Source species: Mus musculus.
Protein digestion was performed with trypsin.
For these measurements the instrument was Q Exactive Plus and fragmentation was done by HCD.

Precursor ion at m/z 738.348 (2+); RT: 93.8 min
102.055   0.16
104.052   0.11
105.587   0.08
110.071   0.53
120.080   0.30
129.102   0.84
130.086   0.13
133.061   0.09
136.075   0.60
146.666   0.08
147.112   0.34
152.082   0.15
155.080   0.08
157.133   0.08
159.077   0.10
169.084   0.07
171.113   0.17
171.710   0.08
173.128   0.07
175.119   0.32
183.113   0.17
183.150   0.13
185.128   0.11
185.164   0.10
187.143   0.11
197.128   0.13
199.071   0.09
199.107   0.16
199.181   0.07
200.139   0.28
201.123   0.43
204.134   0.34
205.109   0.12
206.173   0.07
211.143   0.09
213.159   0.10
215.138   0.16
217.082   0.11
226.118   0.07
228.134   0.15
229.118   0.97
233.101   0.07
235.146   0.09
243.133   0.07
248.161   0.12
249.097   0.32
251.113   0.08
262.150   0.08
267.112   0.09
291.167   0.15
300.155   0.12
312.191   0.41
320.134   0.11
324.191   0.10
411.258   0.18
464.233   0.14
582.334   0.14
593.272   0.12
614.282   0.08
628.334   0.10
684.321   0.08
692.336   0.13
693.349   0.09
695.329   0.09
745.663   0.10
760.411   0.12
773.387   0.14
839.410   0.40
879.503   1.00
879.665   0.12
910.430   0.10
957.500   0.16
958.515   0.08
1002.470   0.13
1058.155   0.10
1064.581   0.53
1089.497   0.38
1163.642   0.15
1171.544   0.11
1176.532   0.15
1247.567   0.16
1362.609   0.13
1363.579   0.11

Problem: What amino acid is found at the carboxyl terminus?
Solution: That is lysine (K).

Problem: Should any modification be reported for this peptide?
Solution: Nope.

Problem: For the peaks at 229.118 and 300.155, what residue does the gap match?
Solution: Difference 71.037, in line with alanine (A) (residue mass 71.037).

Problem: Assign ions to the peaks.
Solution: 147.112 -> y1+, 248.161 -> y2+, 464.233 -> y4+, 593.272 -> y5+, 692.336 -> y6+, 839.410 -> y7+, 1002.470 -> y8+, 1089.497 -> y9+, 1176.532 -> y10+, 1247.567 -> y11+, 1362.609 -> y12+, 229.118 -> b2+, 300.155 -> b3+, 129.102 -> y1-H2O+, 130.086 -> y1-NH3+, 201.123 -> a2+, 102.055 -> imm(E), 120.080 -> imm(F), 136.075 -> imm(Y)

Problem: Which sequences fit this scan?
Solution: IDASSYFVESETK
Assignment confidence: near certain, 99%
Probable second peptide in the scan: TPIVGQPSIPGGPVR/2 at m/z 737.92, with 175.119 -> y1+, 199.107 -> b2+, 312.191 -> b3+, 411.258 -> b4+, 582.334 -> y6+, 879.503 -> y9+, 1064.581 -> y11+, 1163.642 -> y12+